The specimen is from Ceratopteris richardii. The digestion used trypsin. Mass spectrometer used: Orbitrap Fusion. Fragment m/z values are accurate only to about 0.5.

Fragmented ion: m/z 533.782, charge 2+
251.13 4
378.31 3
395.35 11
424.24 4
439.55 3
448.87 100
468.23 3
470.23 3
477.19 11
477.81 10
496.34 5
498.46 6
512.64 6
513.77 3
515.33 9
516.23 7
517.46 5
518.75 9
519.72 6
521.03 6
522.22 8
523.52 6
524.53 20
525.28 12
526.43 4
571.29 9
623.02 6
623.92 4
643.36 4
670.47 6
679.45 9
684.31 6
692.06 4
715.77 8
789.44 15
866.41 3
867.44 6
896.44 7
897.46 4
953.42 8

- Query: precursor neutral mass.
  1065.549 Da = 2 × (m/z − 1.00728).

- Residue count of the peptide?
  Number of residues: 9.

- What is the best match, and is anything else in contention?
  #1 LGPDLFNYK - 99%

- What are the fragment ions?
  - 424.24: y3 +NYK
- 571.29: y4 +F
- 684.31: y5 +L
- 896.44: y7 +PD
- 448.87: y7(2+)
- 953.42: y8 +G
- 477.19: y8(2+)
- 496.34: b5
- 643.36: b6 +F
- 524.53: precursor-H2O(2+)
- 897.46: y7 iso1